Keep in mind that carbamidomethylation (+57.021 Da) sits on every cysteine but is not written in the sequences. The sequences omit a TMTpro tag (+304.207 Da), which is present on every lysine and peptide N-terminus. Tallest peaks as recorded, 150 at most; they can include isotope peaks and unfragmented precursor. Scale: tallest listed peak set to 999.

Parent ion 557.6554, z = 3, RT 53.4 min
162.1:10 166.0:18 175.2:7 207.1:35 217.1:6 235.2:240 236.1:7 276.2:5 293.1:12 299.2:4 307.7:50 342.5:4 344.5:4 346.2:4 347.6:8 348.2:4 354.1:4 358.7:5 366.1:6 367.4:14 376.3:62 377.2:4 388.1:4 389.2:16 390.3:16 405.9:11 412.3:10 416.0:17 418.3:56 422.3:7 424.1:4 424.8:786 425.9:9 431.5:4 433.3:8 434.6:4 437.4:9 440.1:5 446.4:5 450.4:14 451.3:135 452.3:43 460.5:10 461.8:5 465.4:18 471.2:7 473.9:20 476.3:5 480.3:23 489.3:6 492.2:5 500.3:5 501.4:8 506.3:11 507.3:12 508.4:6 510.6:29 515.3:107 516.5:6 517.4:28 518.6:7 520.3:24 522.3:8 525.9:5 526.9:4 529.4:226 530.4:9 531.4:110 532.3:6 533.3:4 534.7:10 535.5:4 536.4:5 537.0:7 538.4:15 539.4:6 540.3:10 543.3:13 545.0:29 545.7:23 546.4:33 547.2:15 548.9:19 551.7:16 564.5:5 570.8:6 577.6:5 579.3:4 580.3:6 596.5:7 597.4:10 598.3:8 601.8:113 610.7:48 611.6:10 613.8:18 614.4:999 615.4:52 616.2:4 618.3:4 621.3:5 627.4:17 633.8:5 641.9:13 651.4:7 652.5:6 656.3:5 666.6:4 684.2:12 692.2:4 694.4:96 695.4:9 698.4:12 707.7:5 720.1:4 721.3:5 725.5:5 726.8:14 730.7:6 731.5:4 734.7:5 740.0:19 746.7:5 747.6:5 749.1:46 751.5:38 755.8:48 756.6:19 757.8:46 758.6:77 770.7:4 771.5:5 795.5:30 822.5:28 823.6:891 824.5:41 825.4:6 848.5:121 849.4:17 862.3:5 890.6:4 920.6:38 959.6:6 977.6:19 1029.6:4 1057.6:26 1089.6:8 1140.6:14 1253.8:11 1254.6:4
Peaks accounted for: {"614.4": "y5", "823.6": "b4", "424.8": "y7²⁺", "529.4": "b6²⁺", "848.5": "y7", "531.4": "b2", "694.4": "b3", "376.3": "y6²⁺", "418.3": "b1", "615.4": "y5 isotope", "307.7": "y5²⁺", "749.1": "b10²⁺", "824.5": "b4 isotope", "751.5": "y6", "920.6": "b5", "795.5": "a4", "517.4": "y4", "1057.6": "b6", "520.3": "b6-H2O²⁺", "480.3": "y8-H2O²⁺", "849.4": "y7 isotope", "695.4": "b3 isotope", "532.3": "b2 isotope"}
Possible peptides: {"IIYEPHPQLTR": "99%"}
Molecular formula: C71[13C]7H124N18[15N]2O20 | Mass error: -1.9 ppm | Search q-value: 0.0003 | Order taken from the database: Q8-T10

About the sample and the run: The sample was taken from Homo sapiens. Sample conditions: strain: HEK293T; material: cell lysate, soluble fraction after heating; treatment: thermal gradient 42-62 °C (PISA); fraction: 3. Cleaved with trypsin. Fragmentation: CID; instrument: Orbitrap Eclipse. Expect fragment mass errors of up to 0.5 m/z.